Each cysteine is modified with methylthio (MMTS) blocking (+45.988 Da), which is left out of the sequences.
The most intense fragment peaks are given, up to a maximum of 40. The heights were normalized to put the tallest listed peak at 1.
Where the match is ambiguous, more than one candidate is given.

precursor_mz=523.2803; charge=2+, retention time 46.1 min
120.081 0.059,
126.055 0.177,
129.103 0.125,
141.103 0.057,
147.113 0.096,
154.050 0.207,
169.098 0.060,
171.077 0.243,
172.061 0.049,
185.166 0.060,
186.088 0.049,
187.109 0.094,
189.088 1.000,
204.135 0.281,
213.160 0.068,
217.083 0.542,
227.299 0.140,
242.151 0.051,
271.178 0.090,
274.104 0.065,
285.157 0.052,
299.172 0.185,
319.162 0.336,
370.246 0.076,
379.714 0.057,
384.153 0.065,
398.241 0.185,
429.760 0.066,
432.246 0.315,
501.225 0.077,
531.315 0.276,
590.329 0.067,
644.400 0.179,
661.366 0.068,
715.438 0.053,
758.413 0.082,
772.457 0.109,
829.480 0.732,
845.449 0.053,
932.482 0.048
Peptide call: SEGGAIVIDGK
Confidence: almost certain
Modifications: none | Monoisotopic mass: 1044.5451 Da | Intensity explained: 71% | Bonds covered: 9 of 10 | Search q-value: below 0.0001
Peaks accounted for: y1 = 147.113 | y2 = 204.135 | y3 = 319.162 | y4 = 432.246 | y5 = 531.315 | y6 = 644.400 | y7 = 715.438 | y8 = 772.457 | y9 = 829.480 | b2 = 217.083 | b3 = 274.104 | y1-H2O = 129.103 | y2-NH3 = 187.109 | b5-H2O = 384.153 | a2 = 189.088 | IV-CO internal = 185.166 | GGA internal = 186.088 | IV internal = 213.160 | GAI internal = 242.151 | GGAI internal = 299.172

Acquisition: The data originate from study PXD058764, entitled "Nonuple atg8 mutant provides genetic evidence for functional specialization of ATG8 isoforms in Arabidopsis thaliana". Sample origin: Arabidopsis thaliana. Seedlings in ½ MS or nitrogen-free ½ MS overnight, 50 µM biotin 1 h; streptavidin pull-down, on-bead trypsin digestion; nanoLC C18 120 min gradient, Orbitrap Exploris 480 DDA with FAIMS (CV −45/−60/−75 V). Conditions of this sample: strain: Col-0; material: seedlings, 7-day-old; extract: streptavidin pull-down of biotinylated proteins, on-bead trypsin digest. Digestion was done with trypsin. Recorded with HCD fragmentation (instrument: Orbitrap Exploris 480).